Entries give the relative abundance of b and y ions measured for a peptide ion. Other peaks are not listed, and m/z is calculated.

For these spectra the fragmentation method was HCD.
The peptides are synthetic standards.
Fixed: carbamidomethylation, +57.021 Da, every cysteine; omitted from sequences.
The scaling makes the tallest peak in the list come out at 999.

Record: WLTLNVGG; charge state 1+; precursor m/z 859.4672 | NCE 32
232.1292 200 y_3
300.1707 759 b_2
401.2183 999 b_3
628.3453 260 b_5
727.4138 370 b_6

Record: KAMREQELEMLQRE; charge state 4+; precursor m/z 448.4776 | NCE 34
148.0604 408 y_1
200.1394 21 b_2
273.1557 64 y_4++
304.1616 183 y_2
372.6947 86 b_6++
416.2021 21 b_10+++
432.2201 999 y_3
437.2160 419 b_7++
487.2809 21 b_4
493.7580 387 b_8++
545.3042 612 y_4
558.2793 483 b_9++
616.3235 54 b_5
623.7996 75 b_10++
676.3447 172 y_5
744.3821 32 b_6
805.3873 21 y_6
873.4247 75 b_7
986.5088 32 b_8
1115.5514 54 b_9

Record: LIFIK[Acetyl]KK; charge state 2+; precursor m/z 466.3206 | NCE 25
147.1128 20 y_1
227.1754 280 b_2
275.2078 20 y_2
353.2365 350 y_5++
374.2438 50 b_3
409.7786 170 y_6++
445.3133 80 y_3
558.3973 130 y_4
657.4334 10 b_5
705.4658 999 y_5
818.5499 60 y_6

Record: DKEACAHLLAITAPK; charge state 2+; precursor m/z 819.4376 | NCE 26
147.1128 30 y_1
244.1292 60 b_2
244.1656 999 y_2
315.2027 190 y_3
373.1718 90 b_3
416.2504 290 y_4
444.2089 110 b_4
529.3344 60 y_5
600.3715 140 y_6
604.2396 90 b_5
633.3553 180 y_12++
662.3399 40 b_12++
675.2767 140 b_6
697.8766 480 y_13++
713.4556 150 y_7
746.3848 50 b_14++
761.9241 390 y_14++
812.3356 140 b_7
826.5397 150 y_8
925.4196 110 b_8
963.5986 260 y_9
1034.6357 260 y_10
1038.5037 120 b_9
1109.5408 130 b_10
1194.6664 160 y_11
1222.6249 160 b_11
1265.7035 200 y_12
1323.6726 130 b_12
1394.7097 400 b_13

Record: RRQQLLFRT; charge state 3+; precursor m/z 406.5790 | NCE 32
120.0655 240 y_1
157.1084 120 b_2++
221.1377 130 b_3++
268.6632 20 y_4++
276.1666 60 y_2
285.1670 160 b_4++
313.2095 80 b_2
341.7090 130 b_5++
398.2510 440 b_6++
423.2350 729 y_3
441.2681 300 b_3
471.7852 330 b_7++
531.3143 50 y_8++
536.3191 999 y_4
549.8358 20 b_8++
649.4032 260 y_5
777.4617 70 y_6
795.4948 20 b_6
905.5203 70 y_7
942.5632 20 b_7